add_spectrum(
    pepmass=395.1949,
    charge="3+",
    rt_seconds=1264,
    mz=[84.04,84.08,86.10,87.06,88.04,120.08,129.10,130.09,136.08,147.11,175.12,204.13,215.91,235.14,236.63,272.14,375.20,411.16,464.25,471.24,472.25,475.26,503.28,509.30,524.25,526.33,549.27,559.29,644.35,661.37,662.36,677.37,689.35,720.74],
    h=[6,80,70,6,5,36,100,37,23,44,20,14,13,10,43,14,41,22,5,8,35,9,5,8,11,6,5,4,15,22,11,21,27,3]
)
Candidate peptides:
#1 SDHALTSPGGGGK - 0.99
PTMs: none
Monoisotopic mass: 1182.5629 Da
Error: -0.0 ppm
Cleavages seen: 7 of 12
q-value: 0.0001
Measured neutral mass: 1182.563 Da
Assignments:
- y1, 147.11
- y2, 204.13
- y5, 375.20
- y6, 472.25
- y6^2, 236.63
- y7, 559.29
- b4, 411.16
- b5, 524.25
- y1-H2O, 129.10
- y1-NH3, 130.09
- K-NH3 immonium, 84.08
- L/I immonium, 86.10
- D immonium, 88.04

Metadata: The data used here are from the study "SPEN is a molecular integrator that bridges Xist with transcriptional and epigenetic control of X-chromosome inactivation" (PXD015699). The material is from Mus musculus. Sample details: material: nuclear extract; extract: GFP-trap immunoprecipitate. Proteins were cut into peptides with trypsin. Mass spectrometer: Q Exactive HF-X. Fragmentation method: HCD.